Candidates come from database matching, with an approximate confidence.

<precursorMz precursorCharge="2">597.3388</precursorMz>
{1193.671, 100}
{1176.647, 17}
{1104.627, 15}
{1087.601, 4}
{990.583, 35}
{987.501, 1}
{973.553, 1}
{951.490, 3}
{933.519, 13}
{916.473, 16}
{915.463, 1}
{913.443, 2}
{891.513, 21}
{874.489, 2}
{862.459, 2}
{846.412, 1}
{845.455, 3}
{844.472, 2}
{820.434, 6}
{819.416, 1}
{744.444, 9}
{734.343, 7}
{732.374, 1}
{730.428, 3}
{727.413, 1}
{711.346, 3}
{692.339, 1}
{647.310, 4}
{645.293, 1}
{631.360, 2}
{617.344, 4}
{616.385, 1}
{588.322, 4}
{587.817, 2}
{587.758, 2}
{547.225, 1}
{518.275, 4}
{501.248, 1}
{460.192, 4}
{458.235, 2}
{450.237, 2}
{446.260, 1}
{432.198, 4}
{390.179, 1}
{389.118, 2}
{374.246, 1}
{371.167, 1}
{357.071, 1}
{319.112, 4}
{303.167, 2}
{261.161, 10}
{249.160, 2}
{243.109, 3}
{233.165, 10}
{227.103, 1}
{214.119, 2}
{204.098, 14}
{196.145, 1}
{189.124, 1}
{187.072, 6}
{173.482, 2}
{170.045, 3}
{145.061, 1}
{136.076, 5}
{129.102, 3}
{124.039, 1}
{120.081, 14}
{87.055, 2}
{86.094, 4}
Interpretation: FLIKNGAFVNA - firm
Molecular formula: C57H88N14O14 | Calculated mass: 1192.6604 Da | Precursor mass error: +2.2 ppm | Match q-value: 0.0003 | Organism: Homo sapiens | Precursor neutral mass: 1192.663 Da
Fragment assignments:
87.055 → imm. N
120.081 → imm. F
187.072 → y2-NH3
204.098 → y2
214.119 → int VN
233.165 → a2
243.109 → int NGA
261.161 → b2
303.167 → y3
374.246 → b3
390.179 → int NGAF
446.260 → b8 2+
450.237 → y4
616.385 → b5
692.339 → y7
727.413 → b7-NH3
744.444 → b7
820.434 → y8
874.489 → b8-NH3
891.513 → b8
933.519 → y9
973.553 → b9-NH3
990.583 → b9
1087.601 → b10-NH3
1104.627 → b10
1193.671 → precursor

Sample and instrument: The sample was prepared from Homo sapiens. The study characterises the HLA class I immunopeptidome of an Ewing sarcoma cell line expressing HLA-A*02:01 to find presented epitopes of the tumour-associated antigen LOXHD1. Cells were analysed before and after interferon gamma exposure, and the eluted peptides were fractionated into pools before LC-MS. The sample: run type: fraction series; strain: SK-N-MC expressing HLA-A*02:01; material: cells; health: Ewing sarcoma; treatment: untreated; extract: HLA class I peptides (bb7.2 immunoprecipitation); fraction: 3. There was no protease digestion in this experiment. The measurements were made on Orbitrap Fusion.